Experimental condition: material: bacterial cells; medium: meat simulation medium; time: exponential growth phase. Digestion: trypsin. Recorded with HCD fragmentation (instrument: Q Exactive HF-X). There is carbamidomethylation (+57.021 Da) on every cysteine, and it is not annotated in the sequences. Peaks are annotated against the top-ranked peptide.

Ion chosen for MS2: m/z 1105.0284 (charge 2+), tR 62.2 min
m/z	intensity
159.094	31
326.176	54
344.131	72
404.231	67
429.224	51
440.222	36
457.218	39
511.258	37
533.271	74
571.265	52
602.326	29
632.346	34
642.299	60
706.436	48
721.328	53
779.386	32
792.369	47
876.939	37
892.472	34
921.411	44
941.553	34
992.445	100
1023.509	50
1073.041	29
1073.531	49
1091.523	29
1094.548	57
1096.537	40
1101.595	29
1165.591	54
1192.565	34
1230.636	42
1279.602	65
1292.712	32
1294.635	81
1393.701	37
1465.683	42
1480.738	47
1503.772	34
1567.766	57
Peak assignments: 404.231 (y4) | 533.271 (y5 +E) | 632.346 (y6 +V) | 779.386 (y7 +M(ox)) | 892.472 (y8 +L) | 1023.509 (y9 +M) | 1094.548 (y10 +A) | 1165.591 (y11 +A) | 1294.635 (y12 +E) | 1393.701 (y13 +V) | 1480.738 (y14 +S) | 1567.766 (y15 +S) | 876.939 (y17(2+) +NA) | 344.131 (b3 +MPD) | 457.218 (b4 +L) | 571.265 (b5 +N) | 642.299 (b6 +A) | 1101.595 (y11-CH4SO) | 1230.636 (y12-CH4SO) | 1503.772 (y15-CH4SO) | 429.224 (a4) | 1073.041 (precursor-CH4SO(2+)) | 1096.537 (precursor-NH3(2+)) | 326.176 (internal PDL) | 440.222 (internal PDLN) | 511.258 (internal PDLNA)
What it could be:
1) MPDLNASSVEAAMLM(ox)VEGTAR, probability 90%
Mods: oxidation on M15; Molecular formula: C90H153N25O33S3; Theoretical neutral mass: 2208.0225 Da; Bonds covered: 15 of 20; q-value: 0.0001; From protein: Large ribosomal subunit protein uL11 (rplK, A0A1D2L494); Position in protein: 113-133; Taxon: Brochothrix thermosphacta; Stretches of unproven order: M1-D3, G18-R21